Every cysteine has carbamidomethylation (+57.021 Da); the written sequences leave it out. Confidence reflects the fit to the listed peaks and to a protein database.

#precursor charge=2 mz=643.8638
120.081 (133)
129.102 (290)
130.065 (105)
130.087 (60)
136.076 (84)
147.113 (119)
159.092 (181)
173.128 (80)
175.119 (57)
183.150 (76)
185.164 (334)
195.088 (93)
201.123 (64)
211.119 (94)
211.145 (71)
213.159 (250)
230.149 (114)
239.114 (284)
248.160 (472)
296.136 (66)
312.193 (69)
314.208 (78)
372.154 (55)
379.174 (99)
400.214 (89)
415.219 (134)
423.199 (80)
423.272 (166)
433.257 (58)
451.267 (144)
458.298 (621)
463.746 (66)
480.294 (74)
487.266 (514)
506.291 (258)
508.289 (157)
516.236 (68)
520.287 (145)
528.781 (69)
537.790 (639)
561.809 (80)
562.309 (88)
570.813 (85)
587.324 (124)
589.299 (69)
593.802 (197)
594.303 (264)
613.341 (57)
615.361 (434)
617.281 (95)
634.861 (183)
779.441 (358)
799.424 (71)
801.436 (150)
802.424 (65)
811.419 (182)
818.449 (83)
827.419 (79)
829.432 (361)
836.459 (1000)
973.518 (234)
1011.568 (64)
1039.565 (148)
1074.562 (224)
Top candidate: LVTHGPSHPITK
Reliability: high, 99%
Other possibilities: none close
Modified residues: none
Chemical formula: C58H95N17O16
Precursor error: -0.9 ppm
Intensity explained: 78%
Backbone bonds with an ion: 9 of 11
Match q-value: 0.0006
From protein: Histone-lysine N-methyltransferase Smyd1 (Smyd1, P97443)
Residues: 424-435
Protein's organism: Mus musculus
Neutral mass: 1285.713 Da
Peaks accounted for: 147.113 y1, 248.160 y2, 458.298 y4, 779.441 y7, 836.459 y8, 973.518 y9, 487.266 y9 2+, 1074.562 y10, 537.790 y10 2+, 587.324 y11 2+, 213.159 b2, 314.208 b3, 451.267 b4, 508.289 b5, 829.432 b8, 415.219 b8 2+, 463.746 b9 2+, 1039.565 b10, 520.287 b10 2+, 570.813 b11 2+, 129.102 y1-H2O, 130.087 y1-NH3, 230.149 y2-H2O, 818.449 y8-H2O, 528.781 y10-H2O 2+, 433.257 b4-H2O, 811.419 b8-H2O, 561.809 b11-H2O 2+, 185.164 a2, 423.272 a4, 480.294 a5, 801.436 a8, 1011.568 a10, 634.861 precursor-H2O 2+, 173.128 int. VT-CO, 183.150 int. PI-CO, 195.088 int. HG, 201.123 int. VT, 211.119 int. TH-CO, 211.145 int. PI, 239.114 int. TH, 296.136 int. THG, 312.193 int. PIT, 379.174 int. HGPS, 562.309 b11-H2O 2+ isotope

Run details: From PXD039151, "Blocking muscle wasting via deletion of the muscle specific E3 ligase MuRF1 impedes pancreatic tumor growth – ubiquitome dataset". The specimen is from Mus musculus. Tibialis anterior muscles pooled per group (3-6 mice), proteins extracted and trypsin digested, diGly (K-ε-GG) peptides enriched with the PTMScan Ubiquitin Remnant Motif kit, LC-MS/MS on Orbitrap Fusion Lumos. The sample: material: tibialis anterior muscle (pooled); extract: diGly (K-ε-GG) ubiquitin remnant peptide enrichment. Digestion enzyme: trypsin. The measurements used Orbitrap Fusion Lumos as the mass spectrometer and HCD for fragmentation.